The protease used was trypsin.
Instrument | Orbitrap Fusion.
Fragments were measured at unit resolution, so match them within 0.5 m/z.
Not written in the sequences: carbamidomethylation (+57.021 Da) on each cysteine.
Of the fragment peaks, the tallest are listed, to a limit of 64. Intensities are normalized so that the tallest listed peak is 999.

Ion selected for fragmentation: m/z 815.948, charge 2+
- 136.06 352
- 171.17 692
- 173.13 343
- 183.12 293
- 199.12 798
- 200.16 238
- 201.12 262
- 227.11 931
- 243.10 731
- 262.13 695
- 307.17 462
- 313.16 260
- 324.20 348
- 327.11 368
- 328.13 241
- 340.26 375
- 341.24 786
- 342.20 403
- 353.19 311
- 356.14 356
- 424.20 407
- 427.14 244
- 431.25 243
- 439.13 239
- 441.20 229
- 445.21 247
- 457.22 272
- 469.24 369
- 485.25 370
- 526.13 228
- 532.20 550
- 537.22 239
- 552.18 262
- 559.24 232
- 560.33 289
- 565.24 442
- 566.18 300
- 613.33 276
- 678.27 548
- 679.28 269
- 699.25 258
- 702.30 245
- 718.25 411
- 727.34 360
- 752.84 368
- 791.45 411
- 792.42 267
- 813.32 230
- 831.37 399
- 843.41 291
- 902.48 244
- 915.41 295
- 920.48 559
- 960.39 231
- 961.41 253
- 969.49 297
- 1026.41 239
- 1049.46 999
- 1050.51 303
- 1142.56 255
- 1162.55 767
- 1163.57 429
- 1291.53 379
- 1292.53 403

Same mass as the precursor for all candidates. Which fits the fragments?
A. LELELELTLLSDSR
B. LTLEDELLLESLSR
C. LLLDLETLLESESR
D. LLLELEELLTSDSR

D, which is LLLELEELLTSDSR. b and y ions that find a matching peak: 6 for A, 3 for B, 5 for C and 11 for D.

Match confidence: 0.99
Peak identities:
* 1049.46 = y9
* 227.11 = b2
* 199.12 = a2
* 1162.55 = y10
* 262.13 = y2
* 920.48 = y8
* 678.27 = y6
* 565.24 = y5
* 1163.57 = y10 isotope
* 791.45 = y7
* 1291.53 = y11
* 340.26 = b3
* 469.24 = b4
* 1050.51 = y9 isotope
* 679.28 = y6 isotope
* 792.42 = y7 isotope
* 902.48 = y8-H2O
* 441.20 = a4